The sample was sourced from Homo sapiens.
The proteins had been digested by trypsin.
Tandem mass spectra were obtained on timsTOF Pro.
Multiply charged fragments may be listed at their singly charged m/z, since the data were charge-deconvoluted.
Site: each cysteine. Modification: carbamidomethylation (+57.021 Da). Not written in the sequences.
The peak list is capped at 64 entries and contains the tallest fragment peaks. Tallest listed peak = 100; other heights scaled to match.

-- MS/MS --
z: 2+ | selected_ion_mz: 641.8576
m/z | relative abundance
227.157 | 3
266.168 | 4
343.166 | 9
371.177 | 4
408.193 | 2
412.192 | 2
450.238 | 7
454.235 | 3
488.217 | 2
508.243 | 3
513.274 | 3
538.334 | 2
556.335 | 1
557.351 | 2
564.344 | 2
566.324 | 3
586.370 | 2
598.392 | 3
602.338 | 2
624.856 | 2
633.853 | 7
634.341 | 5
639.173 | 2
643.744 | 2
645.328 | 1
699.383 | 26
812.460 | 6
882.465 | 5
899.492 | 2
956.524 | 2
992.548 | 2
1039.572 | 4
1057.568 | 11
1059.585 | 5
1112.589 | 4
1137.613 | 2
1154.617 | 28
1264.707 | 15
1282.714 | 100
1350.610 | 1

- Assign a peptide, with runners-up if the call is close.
  KPTGSLPSPSGVR (very high, 99%)

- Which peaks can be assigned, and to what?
  - 343.166: internal-PTGS
- 454.235: b5-17
- 566.324: b6-18
- 602.338: y6
- 699.383: y7
- 812.460: y8
- 882.465: y9-17
- 899.492: y9
- 956.524: y10
- 1039.572: y11-18
- 1057.568: y11
- 1137.613: y12-17
- 1154.617: y12
- 1282.714: precursor

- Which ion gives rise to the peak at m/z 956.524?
  That's y10 at m/z 956.524, in other words the last 10 residues (GSLPSPSGVR), charge 1+.

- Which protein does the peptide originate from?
  Echinoderm microtubule-associated protein-like 1 (EML1, O00423), residues 106 to 118.

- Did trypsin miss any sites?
  Zero missed sites.